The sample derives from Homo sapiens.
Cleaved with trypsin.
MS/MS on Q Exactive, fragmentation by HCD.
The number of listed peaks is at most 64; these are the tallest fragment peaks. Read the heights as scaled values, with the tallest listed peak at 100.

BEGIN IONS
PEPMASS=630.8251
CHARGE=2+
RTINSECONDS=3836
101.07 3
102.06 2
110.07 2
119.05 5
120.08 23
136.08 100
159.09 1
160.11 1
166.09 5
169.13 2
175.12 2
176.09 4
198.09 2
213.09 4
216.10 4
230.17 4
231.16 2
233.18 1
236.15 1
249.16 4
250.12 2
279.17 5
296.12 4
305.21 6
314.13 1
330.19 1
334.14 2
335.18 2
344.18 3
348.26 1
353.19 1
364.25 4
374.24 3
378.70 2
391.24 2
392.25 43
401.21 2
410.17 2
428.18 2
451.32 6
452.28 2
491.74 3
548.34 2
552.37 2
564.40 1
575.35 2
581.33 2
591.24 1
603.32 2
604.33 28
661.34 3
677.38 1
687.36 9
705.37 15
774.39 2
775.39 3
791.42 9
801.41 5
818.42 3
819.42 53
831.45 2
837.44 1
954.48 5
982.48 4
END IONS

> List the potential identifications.
(+304.21)-SPDTNYLF
Estimated probability: 0.99

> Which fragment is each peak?
ion	m/z
imm(F)	120.08
imm(Y)	136.08
y1	166.09
int. TN-H2O	198.09
int. PD	213.09
int. TN	216.10
y2	279.17
int. PDT-H2O	296.12
whole tag	305.21
int. PDT	314.13
a1	364.25
b1	392.25
int. PDTN	428.18
int. PDTNY	591.24
b3	604.33
a4	677.38
b4-H2O	687.36
b4	705.37
a5	791.42
b5-H2O	801.41
b5	819.42
a6	954.48
b6	982.48